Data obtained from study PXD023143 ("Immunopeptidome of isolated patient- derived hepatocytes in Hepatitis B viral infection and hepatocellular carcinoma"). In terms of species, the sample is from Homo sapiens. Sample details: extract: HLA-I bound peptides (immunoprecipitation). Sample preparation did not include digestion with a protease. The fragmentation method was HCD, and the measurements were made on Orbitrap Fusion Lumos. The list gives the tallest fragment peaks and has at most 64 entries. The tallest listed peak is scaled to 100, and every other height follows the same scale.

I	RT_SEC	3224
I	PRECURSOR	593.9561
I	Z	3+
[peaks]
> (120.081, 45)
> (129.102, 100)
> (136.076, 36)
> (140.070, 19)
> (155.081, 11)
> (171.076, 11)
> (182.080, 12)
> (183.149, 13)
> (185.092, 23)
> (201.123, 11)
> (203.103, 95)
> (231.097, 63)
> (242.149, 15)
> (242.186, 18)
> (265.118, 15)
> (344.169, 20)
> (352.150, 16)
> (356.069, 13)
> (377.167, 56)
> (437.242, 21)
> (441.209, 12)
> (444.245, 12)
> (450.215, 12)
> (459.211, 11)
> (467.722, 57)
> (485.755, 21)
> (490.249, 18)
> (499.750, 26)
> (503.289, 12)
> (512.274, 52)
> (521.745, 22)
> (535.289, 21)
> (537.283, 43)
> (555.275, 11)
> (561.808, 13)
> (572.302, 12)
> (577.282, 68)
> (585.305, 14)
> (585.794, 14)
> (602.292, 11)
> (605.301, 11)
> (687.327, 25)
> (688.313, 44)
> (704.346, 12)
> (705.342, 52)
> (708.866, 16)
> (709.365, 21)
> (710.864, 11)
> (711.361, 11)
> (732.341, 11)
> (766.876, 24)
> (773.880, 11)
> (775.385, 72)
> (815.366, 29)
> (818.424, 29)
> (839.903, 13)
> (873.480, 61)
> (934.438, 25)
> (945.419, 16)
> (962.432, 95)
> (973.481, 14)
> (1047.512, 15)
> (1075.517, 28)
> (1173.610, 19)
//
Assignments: 377.17 -> y(3), 490.25 -> y(4), 577.28 -> y(5), 705.34 -> y(6), 818.42 -> y(7), 710.86 -> y(12)^2, 775.39 -> y(13)^2, 839.90 -> y(14)^2, 231.10 -> b(2), 815.37 -> b(7), 962.43 -> b(8), 1075.52 -> b(9), 602.29 -> b(10)^2, 687.33 -> y(6)-18, 688.31 -> y(6)-17, 344.17 -> y(6)-18^2, 766.88 -> y(13)-17^2, 203.10 -> a(2), 934.44 -> a(8), 201.12 -> internal-SL, 242.15 -> internal-IQ, 242.19 -> internal-LK, 444.25 -> internal-SLKD, 120.08 -> immonium F, 711.36 -> y(12)^2 isotope
Call: TEEQRNGFIQSLKDD
Match confidence: 0.99
Modified residues: none; Theoretical neutral mass: 1778.8435 Da; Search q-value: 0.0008; Organism: Staphylococcus aureus; Precursor neutral mass: 1778.846 Da; Stretches of unproven order: Q4-G7, K13-D15